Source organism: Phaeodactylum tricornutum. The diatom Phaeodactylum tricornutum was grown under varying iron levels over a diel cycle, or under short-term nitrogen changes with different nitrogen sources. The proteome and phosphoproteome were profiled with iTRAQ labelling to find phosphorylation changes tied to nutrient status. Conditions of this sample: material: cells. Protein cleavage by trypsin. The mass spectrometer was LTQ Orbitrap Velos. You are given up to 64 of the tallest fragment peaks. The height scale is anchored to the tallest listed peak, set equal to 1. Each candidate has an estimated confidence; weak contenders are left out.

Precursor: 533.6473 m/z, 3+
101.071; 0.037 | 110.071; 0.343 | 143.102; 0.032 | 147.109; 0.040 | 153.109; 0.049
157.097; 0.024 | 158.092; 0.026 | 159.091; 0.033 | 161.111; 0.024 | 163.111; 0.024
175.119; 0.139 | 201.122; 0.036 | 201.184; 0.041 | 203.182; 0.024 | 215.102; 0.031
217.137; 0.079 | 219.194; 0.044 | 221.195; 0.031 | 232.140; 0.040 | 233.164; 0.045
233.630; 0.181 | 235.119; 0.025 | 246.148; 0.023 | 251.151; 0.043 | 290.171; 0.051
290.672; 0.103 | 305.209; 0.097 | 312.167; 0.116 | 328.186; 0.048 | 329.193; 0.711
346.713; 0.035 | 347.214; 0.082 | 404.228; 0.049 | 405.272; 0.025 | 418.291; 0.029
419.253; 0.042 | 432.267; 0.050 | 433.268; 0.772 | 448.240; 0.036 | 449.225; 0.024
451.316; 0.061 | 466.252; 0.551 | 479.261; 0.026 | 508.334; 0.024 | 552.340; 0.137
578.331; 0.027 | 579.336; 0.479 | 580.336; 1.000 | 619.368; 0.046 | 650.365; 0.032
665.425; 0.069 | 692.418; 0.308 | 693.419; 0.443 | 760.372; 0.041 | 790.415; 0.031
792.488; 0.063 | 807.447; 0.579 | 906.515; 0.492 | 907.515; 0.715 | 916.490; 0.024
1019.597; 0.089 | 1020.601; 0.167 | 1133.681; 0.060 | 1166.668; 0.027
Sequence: (+304.21)-QFIVDIIHPGR - 0.99
PTMs: an iTRAQ 8-plex tag on the N-terminus
Chemical formula: C67[13C]7H119N20[15N]O18
Bonds covered: 10 of 10
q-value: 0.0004
Protein's organism: Phaeodactylum tricornutum
Precursor neutral mass: 1597.920 Da
Residues whose order the peaks leave open: none
Peak labels:
* 101.071 = immonium Q
* 110.071 = immonium H
* 158.092 = y(1)-17
* 175.119 = y(1)
* 215.102 = internal VD
* 232.140 = y(2)
* 233.630 = y(4)^2
* 235.119 = internal HP
* 251.151 = internal IH
* 290.171 = y(5)^2
* 312.167 = y(3)-17
* 328.186 = internal IVD
* 329.193 = y(3)
* 346.713 = y(6)^2
* 404.228 = y(7)^2
* 405.272 = a(1)
* 433.268 = b(1)
* 448.240 = y(4)-18
* 449.225 = y(4)-17
* 466.252 = y(4)
* 479.261 = internal DIIH
* 552.340 = a(2)
* 579.336 = y(5)
* 580.336 = b(2)
* 665.425 = a(3)
* 692.418 = y(6)
* 693.419 = b(3)
* 790.415 = y(7)-17
* 792.488 = b(4)
* 807.447 = y(7)
* 906.515 = y(8)
* 907.515 = b(5)
* 1019.597 = y(9)
* 1020.601 = b(6)
* 1133.681 = b(7)
* 1166.668 = y(10)